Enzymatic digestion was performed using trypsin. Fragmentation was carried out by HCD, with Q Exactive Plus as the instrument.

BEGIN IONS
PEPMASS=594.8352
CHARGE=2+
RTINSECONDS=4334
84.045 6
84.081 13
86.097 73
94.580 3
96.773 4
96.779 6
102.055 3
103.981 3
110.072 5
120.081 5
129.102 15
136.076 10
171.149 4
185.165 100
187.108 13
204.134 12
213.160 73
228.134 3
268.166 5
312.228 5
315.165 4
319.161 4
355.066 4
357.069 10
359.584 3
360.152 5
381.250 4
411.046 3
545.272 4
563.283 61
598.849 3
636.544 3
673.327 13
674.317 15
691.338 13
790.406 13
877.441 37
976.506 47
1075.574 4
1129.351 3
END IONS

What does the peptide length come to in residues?
11 amino acid residues.

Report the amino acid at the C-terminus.
Lysine, symbol K.

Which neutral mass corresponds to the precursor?
The m/z less the proton mass (1.00728), all multiplied by 2, is 1187.656 Da.

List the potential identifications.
{"IVVSVQPFDGK": "confident"}

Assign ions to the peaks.
a_2 = 185.165, b_2 = 213.160, L/I immonium = 86.097, y_5 = 563.283, y_9 = 976.506, y_8 = 877.441, y_1-H2O = 129.102, y_6-NH3 = 674.317, K-NH3 immonium = 84.081, y_6-H2O = 673.327, y_6 = 691.338, y_2-NH3 = 187.108, y_7 = 790.406, y_2 = 204.134, Q-NH3 immonium = 84.045, b_3 = 312.228, internal-PFD = 360.152, F immonium = 120.081, b_4-H2O = 381.250, y_3 = 319.161, internal-SVQ = 315.165, y_5-H2O = 545.272, y_10 = 1075.574, internal-VQ = 228.134

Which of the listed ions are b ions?
b2 and b3.

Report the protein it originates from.
Flagellar M-ring protein (fliF, P23447, Bacillus subtilis), residues 425 to 435.